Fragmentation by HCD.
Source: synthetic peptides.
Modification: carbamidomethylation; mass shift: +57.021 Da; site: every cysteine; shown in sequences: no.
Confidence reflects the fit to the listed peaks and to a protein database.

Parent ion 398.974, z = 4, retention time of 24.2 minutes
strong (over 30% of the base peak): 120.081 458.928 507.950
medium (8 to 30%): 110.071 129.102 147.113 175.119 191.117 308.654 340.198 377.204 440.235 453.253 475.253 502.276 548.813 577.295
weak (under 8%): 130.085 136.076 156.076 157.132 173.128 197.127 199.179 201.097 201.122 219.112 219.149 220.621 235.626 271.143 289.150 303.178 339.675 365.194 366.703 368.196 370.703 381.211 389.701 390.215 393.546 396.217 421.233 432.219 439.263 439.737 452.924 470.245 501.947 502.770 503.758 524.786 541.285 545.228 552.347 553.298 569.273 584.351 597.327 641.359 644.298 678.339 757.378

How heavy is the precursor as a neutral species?
With 1.00728 as the proton mass, (m/z − 1.00728) × 4 = 1591.867 Da.

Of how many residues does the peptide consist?
Its length is 13 residues.

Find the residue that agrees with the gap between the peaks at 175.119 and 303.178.
Spacing 128.059 -> glutamine (Q), residue mass 128.059.

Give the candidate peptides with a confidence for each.
AFIRVSQLTHHQR [almost certain, 99%]

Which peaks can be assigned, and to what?
110.071 imm(H); 120.081 imm(F); 175.119 y1; 191.117 a2; 219.112 b2; 220.621 y3++; 289.150 y4++; 303.178 y2; 339.675 y5++; 396.217 y6++; 421.233 y10+++; 440.235 y3; 458.928 y11+++; 503.758 y8++; 507.950 y12+++; 553.298 y9++; 577.295 y4; 678.339 y5

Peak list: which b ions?
b2.

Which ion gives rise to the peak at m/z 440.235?
m/z 440.235 represents y3, namely the last 3 residues (HQR), charge 1+.

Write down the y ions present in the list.
y1, y2, y3, y4, y5, y6, y8, y9, y10, y11 and y12.